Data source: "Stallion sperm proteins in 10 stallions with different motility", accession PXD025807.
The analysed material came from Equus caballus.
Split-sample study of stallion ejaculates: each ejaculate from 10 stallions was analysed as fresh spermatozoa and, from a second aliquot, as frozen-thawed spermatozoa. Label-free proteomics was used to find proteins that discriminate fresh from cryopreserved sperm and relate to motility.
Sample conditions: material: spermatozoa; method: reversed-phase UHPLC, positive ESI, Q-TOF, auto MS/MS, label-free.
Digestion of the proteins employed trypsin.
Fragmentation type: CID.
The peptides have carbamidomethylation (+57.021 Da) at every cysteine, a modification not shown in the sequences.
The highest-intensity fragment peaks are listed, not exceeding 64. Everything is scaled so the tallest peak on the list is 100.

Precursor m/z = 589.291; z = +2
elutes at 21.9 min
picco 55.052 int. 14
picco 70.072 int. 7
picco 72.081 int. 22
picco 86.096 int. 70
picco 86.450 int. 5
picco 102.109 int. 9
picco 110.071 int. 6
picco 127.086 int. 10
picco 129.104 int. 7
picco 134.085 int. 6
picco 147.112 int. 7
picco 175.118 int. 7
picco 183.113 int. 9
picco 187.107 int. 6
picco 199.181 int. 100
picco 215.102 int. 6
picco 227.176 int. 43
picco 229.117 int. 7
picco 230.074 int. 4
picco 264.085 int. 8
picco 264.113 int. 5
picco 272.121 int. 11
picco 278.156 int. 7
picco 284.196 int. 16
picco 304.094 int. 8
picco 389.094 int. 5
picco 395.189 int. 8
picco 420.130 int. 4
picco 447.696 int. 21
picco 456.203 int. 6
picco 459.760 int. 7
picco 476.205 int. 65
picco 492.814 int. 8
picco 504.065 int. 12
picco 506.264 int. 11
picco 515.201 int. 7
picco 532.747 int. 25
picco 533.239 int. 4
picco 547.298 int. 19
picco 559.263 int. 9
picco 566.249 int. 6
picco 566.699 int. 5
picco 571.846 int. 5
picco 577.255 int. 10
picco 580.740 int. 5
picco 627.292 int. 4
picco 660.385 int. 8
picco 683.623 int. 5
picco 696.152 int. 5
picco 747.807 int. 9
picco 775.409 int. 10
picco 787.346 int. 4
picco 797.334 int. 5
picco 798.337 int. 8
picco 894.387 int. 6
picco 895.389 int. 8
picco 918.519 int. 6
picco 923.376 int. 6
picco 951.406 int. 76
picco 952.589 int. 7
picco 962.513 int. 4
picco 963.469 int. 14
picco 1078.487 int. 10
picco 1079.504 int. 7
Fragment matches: 147.112 = y1 +K; 278.156 = y2 +M; 506.264 = y4 +DI; 797.334 = y6 +CM; 894.387 = y7 +P; 447.696 = y7++; 951.406 = y8 +G; 476.205 = y8++; 532.747 = y9++ +L; 227.176 = b2 +LL; 284.196 = b3 +G; 787.346 = b7; 199.181 = a2; 229.117 = int(DI); 86.096 = Imm-L/I
Best hit: LLGPCMDIMK, very strong, 99%
Mods: only the fixed ones | Chemical formula: C50H88N12O14S3 | Theoretical neutral mass: 1176.5705 Da | Explained intensity: 55% | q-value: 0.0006 | Species: Equus caballus